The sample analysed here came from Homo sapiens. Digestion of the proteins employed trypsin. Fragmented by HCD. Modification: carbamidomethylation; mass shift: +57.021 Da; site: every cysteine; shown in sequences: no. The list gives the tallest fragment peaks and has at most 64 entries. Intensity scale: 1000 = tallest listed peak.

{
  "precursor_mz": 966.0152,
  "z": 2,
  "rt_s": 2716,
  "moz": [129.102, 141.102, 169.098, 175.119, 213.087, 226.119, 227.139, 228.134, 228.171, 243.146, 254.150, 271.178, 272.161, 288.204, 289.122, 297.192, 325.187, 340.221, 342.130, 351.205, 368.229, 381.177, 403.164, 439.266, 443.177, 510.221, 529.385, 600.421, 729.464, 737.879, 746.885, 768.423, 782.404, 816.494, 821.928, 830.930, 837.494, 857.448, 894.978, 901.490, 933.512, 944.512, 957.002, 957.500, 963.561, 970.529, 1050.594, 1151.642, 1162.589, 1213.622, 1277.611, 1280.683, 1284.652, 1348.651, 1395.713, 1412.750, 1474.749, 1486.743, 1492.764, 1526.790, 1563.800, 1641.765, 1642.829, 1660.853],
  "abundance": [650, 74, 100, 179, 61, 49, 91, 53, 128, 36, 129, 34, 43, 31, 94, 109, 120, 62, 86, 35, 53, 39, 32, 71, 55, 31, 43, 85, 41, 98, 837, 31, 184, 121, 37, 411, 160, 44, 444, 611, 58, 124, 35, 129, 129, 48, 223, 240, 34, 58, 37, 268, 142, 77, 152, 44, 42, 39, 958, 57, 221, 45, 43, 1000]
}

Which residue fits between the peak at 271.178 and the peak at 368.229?
It works out to 97.051, which fits proline (P) (residue mass 97.053).

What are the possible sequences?
1. (carb)-VKPAPDETSFSEALLKR (almost certain)

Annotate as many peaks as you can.
internal PA-CO = 141.102; internal PA = 169.098; y(1) = 175.119; internal PD = 213.087; b(2)-NH3 = 254.150; b(2) = 271.178; internal KPA = 297.192; internal PDE = 342.130; b(3)-NH3 = 351.205; b(3) = 368.229; internal PAPD = 381.177; b(4) = 439.266; internal PDET = 443.177; internal PAPDE = 510.221; y(4) = 529.385; y(5) = 600.421; y(6) = 729.464; y(13)-H2O(2+) = 737.879; y(13)(2+) = 746.885; y(14)(2+) = 782.404; y(7) = 816.494; y(15)-H2O(2+) = 821.928; y(15)(2+) = 830.930; y(16)(2+) = 894.978; parent-H2O(2+) = 957.002; parent-NH3(2+) = 957.500; y(8) = 963.561; y(9) = 1050.594; y(10) = 1151.642; y(11) = 1280.683; y(12) = 1395.713; y(13)-H2O = 1474.749; y(13) = 1492.764; y(14) = 1563.800; y(15)-H2O = 1642.829; y(15) = 1660.853

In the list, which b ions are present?
b2, b3 and b4.

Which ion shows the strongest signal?
At m/z 1660.853: y(15), corresponding to the last 15 residues (PAPDETSFSEALLKR), charge 1+.